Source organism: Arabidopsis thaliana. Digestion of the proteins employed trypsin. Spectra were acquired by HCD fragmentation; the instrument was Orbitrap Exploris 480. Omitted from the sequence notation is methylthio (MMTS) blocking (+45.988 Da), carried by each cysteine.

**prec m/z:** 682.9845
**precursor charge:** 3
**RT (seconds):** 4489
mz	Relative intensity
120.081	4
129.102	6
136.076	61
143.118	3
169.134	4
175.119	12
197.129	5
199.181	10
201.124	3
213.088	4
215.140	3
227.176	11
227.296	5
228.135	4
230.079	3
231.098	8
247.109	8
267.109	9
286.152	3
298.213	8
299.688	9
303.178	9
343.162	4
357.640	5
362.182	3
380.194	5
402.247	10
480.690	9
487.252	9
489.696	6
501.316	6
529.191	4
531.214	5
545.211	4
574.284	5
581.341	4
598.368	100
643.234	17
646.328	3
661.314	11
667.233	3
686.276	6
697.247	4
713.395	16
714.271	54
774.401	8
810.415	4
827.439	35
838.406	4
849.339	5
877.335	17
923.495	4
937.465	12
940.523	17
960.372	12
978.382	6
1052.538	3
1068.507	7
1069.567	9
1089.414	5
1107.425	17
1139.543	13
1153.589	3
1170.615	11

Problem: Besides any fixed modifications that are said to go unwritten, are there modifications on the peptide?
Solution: No, nothing to report.

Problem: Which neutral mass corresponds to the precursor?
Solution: 2045.932 Da, obtained as 3 × (m/z − 1.00728).

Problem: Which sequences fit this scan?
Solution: HELCNAYTELNDPVVQR (99%)

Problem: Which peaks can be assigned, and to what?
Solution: Imm-Y (136.076); internal-PV-CO (169.134); y1 (175.119); internal-PV (197.129); internal-DP (213.088); internal-LN (228.135); internal-ND (230.079); internal-TE (231.098); b2 (267.109); y2-NH3 (286.152); y5++ (299.688); y2 (303.178); internal-LND (343.162); b6++ (357.640); b3-H2O (362.182); b3 (380.194); y3 (402.247); b8-H2O++ (480.690); b8++ (489.696); y4 (501.316); b4 (529.191); b9-H2O++ (545.211); y5-NH3 (581.341); y5 (598.368); b5 (643.234); a6 (686.276); b6-NH3 (697.247); y6 (713.395); b6 (714.271); y7-NH3 (810.415); y7 (827.439); a7 (849.339); b7 (877.335); y8-NH3 (923.495); y8 (940.523); b8-H2O (960.372); b8 (978.382); y9-NH3 (1052.538); y9 (1069.567); b9-H2O (1089.414); b9 (1107.425); y10-NH3 (1153.589); y10 (1170.615)

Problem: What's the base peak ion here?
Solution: The ion at m/z 598.368 is y5, corresponding to the last 5 residues (PVVQR), charge 1+.

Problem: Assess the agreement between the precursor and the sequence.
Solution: Calculated m/z 682.9839 implies an error of +0.9 ppm.